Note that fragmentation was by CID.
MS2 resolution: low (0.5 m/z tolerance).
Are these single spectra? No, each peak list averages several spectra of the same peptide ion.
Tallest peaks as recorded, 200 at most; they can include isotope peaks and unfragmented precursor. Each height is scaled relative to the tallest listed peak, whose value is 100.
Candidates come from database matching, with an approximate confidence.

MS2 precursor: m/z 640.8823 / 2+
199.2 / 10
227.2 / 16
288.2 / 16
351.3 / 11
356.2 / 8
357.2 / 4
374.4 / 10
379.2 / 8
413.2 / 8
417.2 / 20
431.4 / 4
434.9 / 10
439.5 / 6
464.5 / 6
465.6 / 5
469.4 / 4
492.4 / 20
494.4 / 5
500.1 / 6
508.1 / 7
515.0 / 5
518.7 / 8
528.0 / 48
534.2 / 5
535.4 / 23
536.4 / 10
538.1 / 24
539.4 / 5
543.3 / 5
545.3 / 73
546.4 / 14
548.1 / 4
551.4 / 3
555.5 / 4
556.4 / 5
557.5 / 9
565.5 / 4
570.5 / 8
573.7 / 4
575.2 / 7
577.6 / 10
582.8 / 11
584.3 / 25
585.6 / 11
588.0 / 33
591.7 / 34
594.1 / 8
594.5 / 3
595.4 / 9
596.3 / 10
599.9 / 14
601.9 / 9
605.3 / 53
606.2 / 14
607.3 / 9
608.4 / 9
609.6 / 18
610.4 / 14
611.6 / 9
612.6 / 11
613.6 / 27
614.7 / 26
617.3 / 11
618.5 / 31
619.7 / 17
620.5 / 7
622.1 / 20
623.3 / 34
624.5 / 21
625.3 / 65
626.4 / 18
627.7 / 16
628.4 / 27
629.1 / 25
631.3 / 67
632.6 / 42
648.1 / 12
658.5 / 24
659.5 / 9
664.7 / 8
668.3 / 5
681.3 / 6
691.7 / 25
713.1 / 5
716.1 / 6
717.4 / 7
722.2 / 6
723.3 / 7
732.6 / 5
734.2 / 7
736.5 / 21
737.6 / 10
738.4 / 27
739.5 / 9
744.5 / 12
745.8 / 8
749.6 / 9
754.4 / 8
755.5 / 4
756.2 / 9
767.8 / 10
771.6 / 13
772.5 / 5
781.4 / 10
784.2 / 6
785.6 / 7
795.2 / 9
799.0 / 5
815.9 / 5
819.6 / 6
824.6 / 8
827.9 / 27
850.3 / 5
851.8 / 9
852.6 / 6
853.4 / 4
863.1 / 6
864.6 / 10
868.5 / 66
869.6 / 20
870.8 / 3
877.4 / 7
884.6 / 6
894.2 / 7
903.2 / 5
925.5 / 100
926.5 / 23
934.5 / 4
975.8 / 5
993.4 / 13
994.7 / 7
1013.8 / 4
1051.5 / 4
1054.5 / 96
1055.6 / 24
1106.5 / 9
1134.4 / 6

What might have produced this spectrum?
ILEGPLLQEIR
Posterior probability: 0.99

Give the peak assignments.
199.2 a2; 227.2 b2; 288.2 y2; 356.2 b3; 413.2 b4; 417.2 y3; 434.9 y7++; 528.0 y9++; 545.3 y4; 546.4 y4 13C; 584.3 y10++; 605.3 b6-H2O; 606.2 b6-H2O 13C; 623.3 b6; 658.5 y5; 659.5 y5 13C; 736.5 b7; 737.6 b7 13C; 754.4 y6-NH3; 755.5 y6-NH3 13C; 868.5 y7; 869.6 y7 13C; 925.5 y8; 926.5 y8 13C; 1054.5 y9; 1055.6 y9 13C

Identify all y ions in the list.
y2, y3, y4, y5, y7, y8, y9 and y10.

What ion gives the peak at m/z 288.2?
Ion y2 is the peak at m/z 288.2: the last 2 residues (IR), charge 1+.